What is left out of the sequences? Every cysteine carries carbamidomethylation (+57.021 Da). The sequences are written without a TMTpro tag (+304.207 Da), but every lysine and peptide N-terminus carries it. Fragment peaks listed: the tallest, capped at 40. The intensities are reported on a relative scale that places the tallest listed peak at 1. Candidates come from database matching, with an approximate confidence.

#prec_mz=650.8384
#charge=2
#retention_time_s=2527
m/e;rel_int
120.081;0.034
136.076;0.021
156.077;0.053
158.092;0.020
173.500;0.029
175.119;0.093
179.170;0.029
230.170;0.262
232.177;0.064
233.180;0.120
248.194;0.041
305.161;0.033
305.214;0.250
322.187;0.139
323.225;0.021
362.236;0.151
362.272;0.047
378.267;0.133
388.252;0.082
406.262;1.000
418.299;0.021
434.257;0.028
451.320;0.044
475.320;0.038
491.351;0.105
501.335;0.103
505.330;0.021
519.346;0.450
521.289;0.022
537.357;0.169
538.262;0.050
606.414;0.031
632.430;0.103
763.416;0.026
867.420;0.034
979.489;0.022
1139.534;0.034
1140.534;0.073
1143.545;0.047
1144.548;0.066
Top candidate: ESLESEFR (confidence 99%)
Mods: only the fixed ones; Monoisotopic mass: 1299.6631 Da; Mass error: -0.7 ppm; Intensity explained: 43%; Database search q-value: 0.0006; Protein match: Exocyst complex component 7 (Exoc7, O54922); Position in protein: 148-155; Order not shown by the fragments: L3-E4, S5-E6
Ions assigned: 120.081: Imm-F; 158.092: y1-NH3+; 175.119: y1+; 305.161: y2-NH3+; 305.214: tag ion; 322.187: y2+; 406.262: a1+; 434.257: b1+; 521.289: b2+; 538.262: y4+; 763.416: b4+; 867.420: y7+; 979.489: b6+

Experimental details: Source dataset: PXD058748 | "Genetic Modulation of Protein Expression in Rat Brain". Sample from Rattus norvegicus. Sample conditions: material: whole brain. Enzyme: trypsin. The measurements used Orbitrap Fusion as the mass spectrometer and HCD for fragmentation.